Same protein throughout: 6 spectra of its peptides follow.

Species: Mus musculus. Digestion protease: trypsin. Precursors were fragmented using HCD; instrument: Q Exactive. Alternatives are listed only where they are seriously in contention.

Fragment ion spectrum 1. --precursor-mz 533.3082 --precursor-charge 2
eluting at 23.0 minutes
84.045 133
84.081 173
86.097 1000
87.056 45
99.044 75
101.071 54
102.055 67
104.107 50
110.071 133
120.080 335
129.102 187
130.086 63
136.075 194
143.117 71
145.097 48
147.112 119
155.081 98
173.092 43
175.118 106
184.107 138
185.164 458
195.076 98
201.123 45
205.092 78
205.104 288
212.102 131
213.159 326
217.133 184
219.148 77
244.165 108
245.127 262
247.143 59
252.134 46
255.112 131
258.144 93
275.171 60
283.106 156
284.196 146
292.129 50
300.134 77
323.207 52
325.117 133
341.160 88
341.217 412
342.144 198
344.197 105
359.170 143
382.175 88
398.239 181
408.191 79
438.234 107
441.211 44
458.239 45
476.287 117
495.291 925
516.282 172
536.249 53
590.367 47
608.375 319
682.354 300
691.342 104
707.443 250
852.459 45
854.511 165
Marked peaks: 147.11 y1 +K; 244.17 y2 +P; 341.22 y3 +P; 398.24 y4 +G; 495.29 y5 +P; 608.38 y6 +L; 707.44 y7 +V; 854.51 y8 +F; 476.29 y9(2+) +P; 212.10 b2 +NP; 359.17 b3 +F; 458.24 b4 +V; 129.10 y1-H2O; 130.09 y1-NH3; 323.21 y3-H2O; 195.08 b2-NH3; 341.16 b3-H2O; 342.14 b3-NH3; 441.21 b4-NH3; 87.06 a1; 184.11 a2; 155.08 int. PG; 185.16 int. VL-CO; 213.16 int. VL; 217.13 int. PF-CO; 219.15 int. FV-CO; 245.13 int. PF; 247.14 int. FV; 252.13 int. PGP; 344.20 int. PFV; 84.08 immonium K-NH3; 86.10 immonium L/I; 120.08 immonium F
Candidate: NPFVLPGPPK, probability 99%

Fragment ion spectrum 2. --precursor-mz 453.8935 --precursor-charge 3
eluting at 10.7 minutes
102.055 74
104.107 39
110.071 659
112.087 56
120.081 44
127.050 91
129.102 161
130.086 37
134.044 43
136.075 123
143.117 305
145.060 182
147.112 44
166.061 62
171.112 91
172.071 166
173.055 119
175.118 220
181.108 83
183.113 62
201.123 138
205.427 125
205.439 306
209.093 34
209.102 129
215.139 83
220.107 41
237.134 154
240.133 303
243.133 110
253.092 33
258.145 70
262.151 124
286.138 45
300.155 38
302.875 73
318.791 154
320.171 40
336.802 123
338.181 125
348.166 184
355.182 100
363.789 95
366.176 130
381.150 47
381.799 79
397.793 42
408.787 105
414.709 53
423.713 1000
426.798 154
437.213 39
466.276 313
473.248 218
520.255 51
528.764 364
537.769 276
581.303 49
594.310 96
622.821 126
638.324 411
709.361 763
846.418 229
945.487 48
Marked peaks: 175.12 y1 +R; 338.18 y2 +Y; 466.28 y3 +K; 581.30 y4 +D; 638.32 y5 +G; 709.36 y6 +A; 355.18 y6(2+); 846.42 y7 +H; 423.71 y7(2+); 945.49 y8 +V; 473.25 y8(2+); 537.77 y9(2+) +E; 594.31 y10(2+) +I; 622.82 y11(2+) +G; 173.06 b2 +DG; 286.14 b3 +I; 320.17 y2-H2O; 414.71 y7-H2O(2+); 528.76 y9-H2O(2+); 145.06 a2; 258.15 a3; 143.12 int. GI-CO; 171.11 int. GI; 181.11 int. HA-CO; 209.10 int. HA; 215.14 int. IE-CO; 237.13 int. VH; 243.13 int. IE; 300.16 int. GIE; 348.17 int. EVH-H2O; 366.18 int. EVH; 381.15 int. HAGD; 437.21 int. EVHA; 102.06 immonium E; 110.07 immonium H; 112.09 immonium R-NH3; 136.08 immonium Y
Candidate: DGIEVHAGDKYR, probability 99%

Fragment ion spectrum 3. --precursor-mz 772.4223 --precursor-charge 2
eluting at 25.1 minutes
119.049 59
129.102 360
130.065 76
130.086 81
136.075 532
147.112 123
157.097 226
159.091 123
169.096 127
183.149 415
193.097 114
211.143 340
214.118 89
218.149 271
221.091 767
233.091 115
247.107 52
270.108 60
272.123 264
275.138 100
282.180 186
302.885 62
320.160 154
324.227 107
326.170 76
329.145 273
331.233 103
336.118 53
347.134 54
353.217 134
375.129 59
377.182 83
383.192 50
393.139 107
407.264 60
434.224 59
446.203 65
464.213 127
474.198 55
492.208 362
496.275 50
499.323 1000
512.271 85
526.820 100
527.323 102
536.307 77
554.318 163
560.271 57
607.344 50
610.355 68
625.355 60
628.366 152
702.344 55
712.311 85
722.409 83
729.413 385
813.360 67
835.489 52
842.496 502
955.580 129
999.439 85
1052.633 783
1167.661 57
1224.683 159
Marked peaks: 147.11 y1 +K; 218.15 y2 +A; 331.23 y3 +I; 499.32 y5 +PA; 628.37 y6 +E; 729.41 y7 +T; 842.50 y8 +L; 955.58 y9 +I; 1052.63 y10 +P; 526.82 y10(2+); 1167.66 y11 +D; 1224.68 y12 +G; 221.09 b2 +YG; 320.16 b3 +V; 377.18 b4 +G; 492.21 b5 +D; 702.34 b7 +PI; 129.10 y1-H2O; 130.09 y1-NH3; 610.36 y6-H2O; 474.20 b5-H2O; 193.10 a2; 464.21 a5; 157.10 int. GV; 169.10 int. PA; 183.15 int. PI-CO; 211.14 int. PI; 214.12 int. GVG; 270.11 int. GDP; 272.12 int. VGD; 282.18 int. PAI; 324.23 int. PIL; 326.17 int. DPI; 329.15 int. GVGD; 353.22 int. PAIA; 383.19 int. GDPI; 554.32 int. PILTE; 136.08 immonium Y; 527.32 y10(2+) M+1
Candidate: YGVGDPILTEPAIAK, probability 99%

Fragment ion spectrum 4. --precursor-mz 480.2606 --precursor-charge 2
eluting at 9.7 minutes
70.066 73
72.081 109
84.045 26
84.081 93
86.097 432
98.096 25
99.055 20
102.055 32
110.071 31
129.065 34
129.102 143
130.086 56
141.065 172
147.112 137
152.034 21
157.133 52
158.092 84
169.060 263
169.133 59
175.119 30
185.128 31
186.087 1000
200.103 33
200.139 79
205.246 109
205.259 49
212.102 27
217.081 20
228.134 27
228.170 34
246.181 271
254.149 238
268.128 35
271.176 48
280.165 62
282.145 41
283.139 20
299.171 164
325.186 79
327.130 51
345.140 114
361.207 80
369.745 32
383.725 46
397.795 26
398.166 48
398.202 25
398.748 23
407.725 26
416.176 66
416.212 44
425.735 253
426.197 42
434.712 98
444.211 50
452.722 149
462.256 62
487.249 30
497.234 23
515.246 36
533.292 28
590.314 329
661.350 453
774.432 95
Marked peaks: 147.11 y1 +K; 246.18 y2 +V; 361.21 y3 +D; 462.26 y4 +T; 533.29 y5 +A; 590.31 y6 +G; 661.35 y7 +A; 774.43 y8 +I; 186.09 b2 +AN; 299.17 b3 +I; 129.10 y1-H2O; 130.09 y1-NH3; 228.17 y2-H2O; 169.06 b2-NH3; 282.15 b3-NH3; 158.09 a2; 271.18 a3; 129.07 int. AG; 157.13 int. IA-CO; 185.13 int. IA; 200.10 int. AGA; 200.14 int. NI-CO; 217.08 int. TD; 228.13 int. NI; 345.14 int. GATD; 72.08 immonium V; 84.08 immonium K-NH3; 86.10 immonium L/I
Candidate: ANIAGATDVK, probability 99%

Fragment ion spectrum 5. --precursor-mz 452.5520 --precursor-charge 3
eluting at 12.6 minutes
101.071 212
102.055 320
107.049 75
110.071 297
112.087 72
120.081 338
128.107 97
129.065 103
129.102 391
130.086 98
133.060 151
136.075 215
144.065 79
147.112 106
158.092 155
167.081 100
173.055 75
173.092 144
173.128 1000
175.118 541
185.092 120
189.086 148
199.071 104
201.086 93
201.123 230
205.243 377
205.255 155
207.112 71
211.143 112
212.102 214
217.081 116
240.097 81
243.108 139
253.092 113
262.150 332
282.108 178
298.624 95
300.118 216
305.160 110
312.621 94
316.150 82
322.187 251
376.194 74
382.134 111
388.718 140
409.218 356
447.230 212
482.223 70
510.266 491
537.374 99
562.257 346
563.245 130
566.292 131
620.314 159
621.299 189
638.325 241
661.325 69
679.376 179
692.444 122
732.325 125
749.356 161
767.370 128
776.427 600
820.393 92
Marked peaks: 175.12 y1 +R; 322.19 y2 +F; 409.22 y3 +S; 510.27 y4 +T; 638.33 y5 +Q; 767.37 y6 +E; 201.12 b2 +TV; 316.15 b3 +D; 158.09 y1-NH3; 305.16 y2-NH3; 620.31 y5-H2O; 621.30 y5-NH3; 749.36 y6-H2O; 820.39 y7-H2O; 173.13 a2; 101.07 immonium Q; 102.06 immonium E; 112.09 immonium R-NH3; 120.08 immonium F
Candidate: TVDTTAEQTSFR, probability 99%

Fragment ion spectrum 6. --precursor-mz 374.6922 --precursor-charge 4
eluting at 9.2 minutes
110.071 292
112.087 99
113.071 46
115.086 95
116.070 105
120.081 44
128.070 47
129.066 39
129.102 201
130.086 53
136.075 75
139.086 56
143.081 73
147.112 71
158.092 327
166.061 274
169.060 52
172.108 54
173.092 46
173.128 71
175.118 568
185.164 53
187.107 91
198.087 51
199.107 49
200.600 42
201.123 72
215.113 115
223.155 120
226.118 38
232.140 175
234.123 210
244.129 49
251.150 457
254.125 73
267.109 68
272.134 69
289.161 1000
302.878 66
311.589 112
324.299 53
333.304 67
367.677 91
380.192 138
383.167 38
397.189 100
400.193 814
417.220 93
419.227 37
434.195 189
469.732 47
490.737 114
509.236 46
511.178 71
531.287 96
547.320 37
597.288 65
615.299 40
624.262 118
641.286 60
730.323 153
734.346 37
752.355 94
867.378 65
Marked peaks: 175.12 y1 +R; 232.14 y2 +G; 289.16 y3 +G; 417.22 y4 +Q; 251.15 b2 +IH; 380.19 b3 +E; 509.24 b4 +E; 624.26 b5 +D; 752.36 b6 +K; 490.74 b8(2+) +ID; 158.09 y1-NH3; 215.11 y2-NH3; 272.13 y3-NH3; 400.19 y4-NH3; 200.60 y4-NH3(2+); 734.35 b6-H2O; 367.68 b6-H2O(2+); 223.16 a2; 244.13 int. DK; 267.11 int. HE; 511.18 int. HEED; 110.07 immonium H; 112.09 immonium R-NH3
Candidate: IHEEDKIDVQGGR, probability 99%

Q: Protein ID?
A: Titin (Ttn, A2ASS6).